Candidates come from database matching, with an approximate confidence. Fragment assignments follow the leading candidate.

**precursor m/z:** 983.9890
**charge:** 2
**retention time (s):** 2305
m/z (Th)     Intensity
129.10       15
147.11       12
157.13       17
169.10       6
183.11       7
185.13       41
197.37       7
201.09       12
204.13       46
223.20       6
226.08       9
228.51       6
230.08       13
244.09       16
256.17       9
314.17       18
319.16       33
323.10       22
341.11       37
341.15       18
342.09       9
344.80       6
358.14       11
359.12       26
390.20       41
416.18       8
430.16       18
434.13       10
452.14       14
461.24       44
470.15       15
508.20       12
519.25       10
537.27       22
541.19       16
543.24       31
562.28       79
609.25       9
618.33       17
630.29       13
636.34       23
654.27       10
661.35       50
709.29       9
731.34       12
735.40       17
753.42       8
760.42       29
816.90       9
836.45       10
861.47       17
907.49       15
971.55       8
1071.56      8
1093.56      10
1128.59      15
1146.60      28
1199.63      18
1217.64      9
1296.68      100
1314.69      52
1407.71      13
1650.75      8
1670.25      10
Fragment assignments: none
Top candidate: no reliable match
Precursor neutral mass: 1965.963 Da

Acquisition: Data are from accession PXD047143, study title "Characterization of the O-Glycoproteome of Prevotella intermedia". The biological source of the sample is Prevotella intermedia ATCC 25611 = DSM 20706. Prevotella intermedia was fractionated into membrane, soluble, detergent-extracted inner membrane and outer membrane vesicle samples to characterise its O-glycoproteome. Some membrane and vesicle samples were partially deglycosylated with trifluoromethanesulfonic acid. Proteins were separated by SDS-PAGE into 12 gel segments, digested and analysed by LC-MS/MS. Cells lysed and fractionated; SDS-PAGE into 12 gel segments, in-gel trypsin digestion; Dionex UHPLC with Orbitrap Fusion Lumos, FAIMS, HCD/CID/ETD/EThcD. Sample details: strain: ATCC 25611. Proteins were digested with trypsin. Instrument of acquisition: Orbitrap Fusion Lumos.